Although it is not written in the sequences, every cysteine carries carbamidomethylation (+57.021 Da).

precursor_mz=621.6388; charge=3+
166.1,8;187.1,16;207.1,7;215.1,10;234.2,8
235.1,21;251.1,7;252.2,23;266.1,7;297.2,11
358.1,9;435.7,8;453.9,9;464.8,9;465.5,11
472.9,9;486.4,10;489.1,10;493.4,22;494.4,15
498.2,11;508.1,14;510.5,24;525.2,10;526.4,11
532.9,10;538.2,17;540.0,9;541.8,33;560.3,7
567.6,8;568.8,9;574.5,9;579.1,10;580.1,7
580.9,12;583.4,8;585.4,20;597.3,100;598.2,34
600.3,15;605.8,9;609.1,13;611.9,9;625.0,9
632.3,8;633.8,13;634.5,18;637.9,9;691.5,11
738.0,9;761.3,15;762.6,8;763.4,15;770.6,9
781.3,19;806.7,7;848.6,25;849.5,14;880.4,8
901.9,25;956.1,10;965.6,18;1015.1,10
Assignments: 252.2 (y2); 761.3 (y7); 493.4 (y9++); 541.8 (y10++); 585.4 (y11++); 633.8 (y12++); 691.5 (y13++); 597.3 (b5); 781.3 (b7); 508.1 (b9++); 609.1 (b12++); 806.7 (b15++); 234.2 (y2-H2O); 763.4 (b7-H2O); 848.6 (y8 or y16++); 598.2 (b5 13C)
Plausible peptides:
  R[Label:13C(6)15N(4)]EEGDPSPHSGGVCK[Label:13C(6)15N(2)]PK[Label:13C(6)15N(2)] (0.99)
Mods: a heavy SILAC label on R1, a heavy SILAC label on K15 and a heavy SILAC label on K17 | Molecular formula: C57[13C]18H121N17[15N]8O27S | Error: -0.3 ppm | Explained intensity: 41% | Taxon: Homo sapiens | Residues the ladder does not order: R1-G4, V13-K15, P16-K17

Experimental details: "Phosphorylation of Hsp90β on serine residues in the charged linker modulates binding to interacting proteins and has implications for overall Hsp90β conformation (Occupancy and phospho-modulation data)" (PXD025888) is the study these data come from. The sample was sourced from Homo sapiens. Run on Orbitrap Fusion. Expect fragment mass errors of up to 0.5 m/z.